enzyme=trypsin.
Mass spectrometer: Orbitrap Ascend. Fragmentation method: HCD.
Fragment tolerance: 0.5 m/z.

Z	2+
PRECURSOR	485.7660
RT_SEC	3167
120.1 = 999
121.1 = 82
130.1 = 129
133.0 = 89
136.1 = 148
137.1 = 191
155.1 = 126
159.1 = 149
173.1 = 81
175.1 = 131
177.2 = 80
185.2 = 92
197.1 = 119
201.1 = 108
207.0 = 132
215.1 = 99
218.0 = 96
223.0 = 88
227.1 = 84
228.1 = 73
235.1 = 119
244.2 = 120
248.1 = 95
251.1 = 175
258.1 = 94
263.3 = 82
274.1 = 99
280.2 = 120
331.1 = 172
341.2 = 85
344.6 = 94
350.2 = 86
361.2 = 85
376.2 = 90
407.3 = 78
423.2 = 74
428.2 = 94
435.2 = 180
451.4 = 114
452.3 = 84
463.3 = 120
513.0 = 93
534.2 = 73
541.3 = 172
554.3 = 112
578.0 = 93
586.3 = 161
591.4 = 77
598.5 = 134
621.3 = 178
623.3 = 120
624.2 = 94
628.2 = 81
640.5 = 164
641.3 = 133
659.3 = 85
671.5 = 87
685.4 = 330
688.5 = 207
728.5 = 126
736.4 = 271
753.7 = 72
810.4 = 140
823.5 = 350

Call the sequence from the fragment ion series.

The precursor, m/z 485.7660 with charge state 2+, has neutral mass 969.517 Da.

Here is the y series, read from the C-terminus and starting from water plus a proton (19.018):
y? 155.1: +136.1 = a gap (residues unknown)
y? 341.2: +186.1 = W
y? 428.2: +87.0 = S
y? 541.3: +113.1 = L/I
y? 640.5: +99.2 = V
y? 810.4: +169.9 = tentatively A + V, or G + L/I, order unknown
The gap from the last y ion to the whole peptide (MH+) is 160.1, which corresponds to C(+57.02)

For the b series, read from the N-terminus and start from a proton (1.007):
b2 218.0: +217.0 = tentatively C(+57.02) + G, order unknown
b3 331.1: +113.1 = L/I

Given the precursor mass, the b ion at 218.0 and the y ion at 810.4 break bonds that are 56.9 apart: G

So far the sequence reads C[+57.0215]GLVLSW[136.1], with masses in place of the unread parts. Any L could be I.

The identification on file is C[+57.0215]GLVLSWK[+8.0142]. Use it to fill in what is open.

Gap 136.1 -> K[+8.0142] (136.109)
Whole peptide: calculated 969.520 Da, measured 969.517.

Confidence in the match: 99%
Identified fragments: 155.1 y1, 341.2 y2, 428.2 y3, 541.3 y4, 640.5 y5, 810.4 y7, 218.0 b2, 331.1 b3, 137.1 y1-H2O, 623.3 y5-NH3, 736.4 y6-NH3, 133.0 a1, 159.1 imm W